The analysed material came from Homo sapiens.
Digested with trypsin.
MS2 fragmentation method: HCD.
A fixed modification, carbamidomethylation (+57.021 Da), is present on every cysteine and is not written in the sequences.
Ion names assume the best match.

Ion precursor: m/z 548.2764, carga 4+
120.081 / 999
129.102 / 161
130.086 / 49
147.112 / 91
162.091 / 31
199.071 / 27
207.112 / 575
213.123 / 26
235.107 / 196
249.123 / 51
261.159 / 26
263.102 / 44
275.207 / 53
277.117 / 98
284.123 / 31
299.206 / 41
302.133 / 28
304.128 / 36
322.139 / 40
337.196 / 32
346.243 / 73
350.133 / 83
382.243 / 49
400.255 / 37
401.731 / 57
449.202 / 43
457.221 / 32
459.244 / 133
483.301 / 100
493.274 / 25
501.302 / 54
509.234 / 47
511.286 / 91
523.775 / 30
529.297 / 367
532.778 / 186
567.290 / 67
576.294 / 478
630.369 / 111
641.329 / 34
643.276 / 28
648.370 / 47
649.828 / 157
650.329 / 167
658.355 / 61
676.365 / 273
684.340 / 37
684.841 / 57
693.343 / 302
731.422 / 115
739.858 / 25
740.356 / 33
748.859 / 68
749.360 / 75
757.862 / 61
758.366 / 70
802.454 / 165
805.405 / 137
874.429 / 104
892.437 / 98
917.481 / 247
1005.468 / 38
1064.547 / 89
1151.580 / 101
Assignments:
y(1)	147.112
y(2)	275.207
y(3)	346.243
y(4)	483.301
y(5)	630.369
y(6)	731.422
y(7)	802.454
y(7)^2	401.731
y(8)	917.481
y(8)^2	459.244
y(9)	1064.547
y(9)^2	532.778
y(10)	1151.580
y(10)^2	576.294
y(11)^2	649.828
y(12)^2	693.343
y(13)^2	757.862
b(3)	299.206
b(4)	400.255
b(5)	529.297
b(6)	676.365
b(7)	805.405
b(8)	892.437
y(1)-18	129.102
y(1)-17	130.086
y(9)-18^2	523.775
y(10)-18^2	567.290
y(12)-18^2	684.340
y(13)-18^2	748.859
b(4)-18	382.243
b(5)-18	511.286
b(6)-18	658.355
b(8)-18	874.429
a(5)	501.302
a(6)	648.370
SF-28 internal	207.112
SF internal	235.107
TF internal	249.123
FD internal	263.102
EF internal	277.117
ATE-18 internal	284.123
ATE internal	302.133
SFS-18 internal	304.128
SFS internal	322.139
HAK internal	337.196
SFD internal	350.133
ATEF internal	449.202
ATFH internal	457.221
immonium F	120.081
y(11)^2 13C	650.329
y(12)-18^2 13C	684.841
y(13)-18^2 13C	749.360
y(13)^2 13C	758.366
First choice: KVATEFESFSFDATFHAKK (firm)
Elemental formula: C102H148N24O30
Calculated monoisotopic mass: 2189.0793 Da
Error: -1.3 ppm
Organism: Homo sapiens
Stretches of unproven order: K1-A3